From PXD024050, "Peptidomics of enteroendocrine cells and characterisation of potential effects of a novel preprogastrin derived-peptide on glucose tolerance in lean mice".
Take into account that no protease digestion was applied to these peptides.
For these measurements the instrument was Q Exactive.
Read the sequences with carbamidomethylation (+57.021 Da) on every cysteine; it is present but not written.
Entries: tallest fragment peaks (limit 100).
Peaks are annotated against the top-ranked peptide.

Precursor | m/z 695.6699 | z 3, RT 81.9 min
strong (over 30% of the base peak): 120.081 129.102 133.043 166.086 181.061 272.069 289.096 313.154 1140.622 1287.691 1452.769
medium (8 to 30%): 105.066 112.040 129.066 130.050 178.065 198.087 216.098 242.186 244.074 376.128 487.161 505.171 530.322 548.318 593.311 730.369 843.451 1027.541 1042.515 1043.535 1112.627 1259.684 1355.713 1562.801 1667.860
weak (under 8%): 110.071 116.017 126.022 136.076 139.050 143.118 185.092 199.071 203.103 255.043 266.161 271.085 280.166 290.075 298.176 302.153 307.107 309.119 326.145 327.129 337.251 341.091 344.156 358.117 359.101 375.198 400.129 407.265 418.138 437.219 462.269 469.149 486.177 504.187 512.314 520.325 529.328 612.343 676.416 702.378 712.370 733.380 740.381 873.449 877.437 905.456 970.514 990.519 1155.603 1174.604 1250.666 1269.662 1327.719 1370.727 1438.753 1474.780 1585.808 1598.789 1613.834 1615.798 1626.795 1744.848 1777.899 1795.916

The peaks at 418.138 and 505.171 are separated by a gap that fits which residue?
Spacing 87.033 -> serine (S), residue mass 87.032.

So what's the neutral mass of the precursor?
2083.988 Da = 3 × (m/z − 1.00728).

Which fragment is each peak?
{"166.086": "y1", "313.154": "y2", "905.456": "y7", "1042.515": "y8", "1155.603": "y9", "1355.713": "y11", "1452.769": "y12", "1667.860": "y14", "1795.916": "y15", "130.050": "b1", "418.138": "b3", "505.171": "b4", "1777.899": "y15-H2O", "272.069": "b2-H2O", "400.129": "b3-H2O", "487.161": "b4-H2O", "280.166": "int(PSL-H2O)", "298.176": "int(PSL)", "302.153": "int(MGI)", "326.145": "int(QSQ-H2O)", "344.156": "int(QSQ)", "358.117": "int(CQS-H2O)", "376.128": "int(CQS)", "504.187": "int(CQSQ)", "548.318": "int(PSLLH)", "676.416": "int(PSLLHK)", "110.071": "H immonium", "120.081": "F immonium", "133.043": "C(cam) immonium", "136.076": "Y immonium"}

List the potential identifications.
[+42.0106]-SCQSQPSLLHKYMGIFF
Confidence: near certain, 99%
Close rivals: none found